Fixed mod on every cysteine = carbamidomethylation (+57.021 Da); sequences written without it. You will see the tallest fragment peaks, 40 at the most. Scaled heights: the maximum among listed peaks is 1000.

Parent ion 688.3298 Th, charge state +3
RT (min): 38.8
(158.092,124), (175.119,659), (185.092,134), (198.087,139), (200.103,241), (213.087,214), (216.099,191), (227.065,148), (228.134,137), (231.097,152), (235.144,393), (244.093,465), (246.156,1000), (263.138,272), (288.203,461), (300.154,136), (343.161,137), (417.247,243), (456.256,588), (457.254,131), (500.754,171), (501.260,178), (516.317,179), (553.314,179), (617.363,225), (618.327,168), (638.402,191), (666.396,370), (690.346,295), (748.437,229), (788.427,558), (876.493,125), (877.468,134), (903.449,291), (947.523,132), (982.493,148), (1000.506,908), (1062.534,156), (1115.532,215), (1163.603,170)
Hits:
#1 GDAQSVYVQDPDGNTVELR, high
Chemical formula: C86H135N25O34
Theoretical neutral mass: 2061.9603 Da
Bond coverage: 10 of 18
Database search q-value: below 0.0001
Measured neutral mass: 2061.968 Da
Ion assignments:
(158.092,124) y1-17, (175.119,659) y1, (185.092,134) int. DP-28, (198.087,139) ?, (200.103,241) int. AQ, (213.087,214) int. DP, (216.099,191) a3, (227.065,148) ?, (228.134,137) int. VQ, (231.097,152) ?, (235.144,393) int. VY-28, (244.093,465) b3, (246.156,1000) ?, (263.138,272) int. VY, (288.203,461) y2, (300.154,136) ?, (343.161,137) int. VQD, (417.247,243) y3, (456.256,588) ?, (457.254,131) ?, (500.754,171) y9^2+, (501.260,178) y9^2+ iso1, (516.317,179) y4, (553.314,179) ?, (617.363,225) y5, (618.327,168) ?, (638.402,191) ?, (666.396,370) ?, (690.346,295) ?, (748.437,229) ?, (788.427,558) y7, (876.493,125) ?, (877.468,134) ?, (903.449,291) y8, (947.523,132) ?, (982.493,148) y9-18, (1000.506,908) y9, (1062.534,156) ?, (1115.532,215) y10, (1163.603,170) ?

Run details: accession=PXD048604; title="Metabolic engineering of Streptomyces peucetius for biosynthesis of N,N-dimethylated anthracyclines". Sample origin: Streptomyces peucetius subsp. caesius. Cleaved with trypsin. Acquisition details: instrument Q Exactive HF, fragmentation HCD.